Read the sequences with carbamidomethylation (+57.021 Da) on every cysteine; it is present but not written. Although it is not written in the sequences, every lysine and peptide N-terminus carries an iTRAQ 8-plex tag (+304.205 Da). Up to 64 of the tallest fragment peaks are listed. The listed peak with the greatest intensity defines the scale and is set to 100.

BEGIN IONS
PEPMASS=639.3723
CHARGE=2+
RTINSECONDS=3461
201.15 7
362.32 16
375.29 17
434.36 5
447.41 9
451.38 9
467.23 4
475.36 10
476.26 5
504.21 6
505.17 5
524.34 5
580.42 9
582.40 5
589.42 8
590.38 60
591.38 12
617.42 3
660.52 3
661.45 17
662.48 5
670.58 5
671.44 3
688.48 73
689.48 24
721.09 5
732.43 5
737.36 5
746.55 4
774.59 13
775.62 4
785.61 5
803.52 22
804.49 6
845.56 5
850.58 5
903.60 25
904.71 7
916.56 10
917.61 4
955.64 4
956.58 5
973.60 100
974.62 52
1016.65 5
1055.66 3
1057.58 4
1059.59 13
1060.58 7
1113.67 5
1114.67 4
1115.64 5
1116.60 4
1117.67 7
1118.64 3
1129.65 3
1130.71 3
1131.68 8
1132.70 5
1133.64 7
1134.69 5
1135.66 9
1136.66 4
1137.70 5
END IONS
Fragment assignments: 375.29 y3 +LSR, 617.42 y5 +IE, 688.48 y6 +A, 803.52 y7 +D, 916.56 y8 +L, 362.32 b1 +G, 475.36 b2 +L, 590.38 b3 +D, 661.45 b4 +A, 774.59 b5 +I, 903.60 b6 +E, 1016.65 b7 +L, 447.41 a2, 746.55 a5, 591.38 b3 13C, 662.48 b4 13C, 689.48 y6 13C, 775.62 b5 13C, 804.49 y7 13C, 904.71 b6 13C, 917.61 y8 13C
Proposed peptides:
1) GLDAIELSR	high, 99%
Mods: only the fixed ones | Mass error: +0.5 ppm | Intensity explained: 48% | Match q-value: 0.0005 | Order not fixed by the main ion series: S8-R9

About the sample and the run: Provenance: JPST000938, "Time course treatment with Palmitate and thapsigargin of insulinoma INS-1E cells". The sample is from Rattus rattus. Conditions of this sample: material: INS-1E insulinoma cells; strain: INS-1E. Protease for the digest: trypsin. Fragmentation by CID; spectra measured on LTQ Orbitrap Velos. Fragments were measured at unit resolution, so match them within 0.5 m/z.